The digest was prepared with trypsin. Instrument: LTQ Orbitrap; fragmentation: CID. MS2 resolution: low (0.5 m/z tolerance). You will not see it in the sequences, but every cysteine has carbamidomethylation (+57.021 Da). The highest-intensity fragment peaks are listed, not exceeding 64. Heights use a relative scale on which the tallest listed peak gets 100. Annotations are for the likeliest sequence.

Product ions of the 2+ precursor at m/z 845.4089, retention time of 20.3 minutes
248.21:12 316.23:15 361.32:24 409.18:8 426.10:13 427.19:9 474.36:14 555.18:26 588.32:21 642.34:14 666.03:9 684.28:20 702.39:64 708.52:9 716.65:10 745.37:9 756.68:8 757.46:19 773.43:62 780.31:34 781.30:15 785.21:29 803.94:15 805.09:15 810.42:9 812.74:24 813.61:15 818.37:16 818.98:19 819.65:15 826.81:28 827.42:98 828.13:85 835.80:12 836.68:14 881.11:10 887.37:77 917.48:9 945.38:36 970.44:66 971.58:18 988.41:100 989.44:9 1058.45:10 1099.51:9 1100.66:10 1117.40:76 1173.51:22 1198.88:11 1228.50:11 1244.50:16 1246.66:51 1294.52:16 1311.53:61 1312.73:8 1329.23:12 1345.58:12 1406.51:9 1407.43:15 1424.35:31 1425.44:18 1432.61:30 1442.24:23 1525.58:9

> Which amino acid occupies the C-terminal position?
Lysine, written K.

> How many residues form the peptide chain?
Its length is 15 residues.

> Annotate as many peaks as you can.
248.21 = y2, 361.32 = y3, 426.10 = b4-H2O, 474.36 = y4, 555.18 = b5-H2O, 588.32 = y5, 684.28 = b6-H2O or y6-H2O, 702.39 = y6, 773.43 = y7, 785.21 = b7-H2O, 836.68 = precursor-H2O²⁺, 887.37 = y8, 917.48 = b8, 970.44 = b9-H2O or y9-H2O, 988.41 = y9, 989.44 = y9+i, 1099.51 = y10-H2O, 1117.40 = y10, 1228.50 = y11-H2O, 1246.66 = y11, 1311.53 = b12-H2O, 1312.73 = b12-H2O+i, 1432.61 = y13, 1525.58 = b14-H2O

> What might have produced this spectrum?
EQGEEETNANNLITK 90%

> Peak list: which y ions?
y2, y3, y4, y5, y6, y7, y8, y9, y10, y11 and y13.

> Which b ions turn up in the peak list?
b8.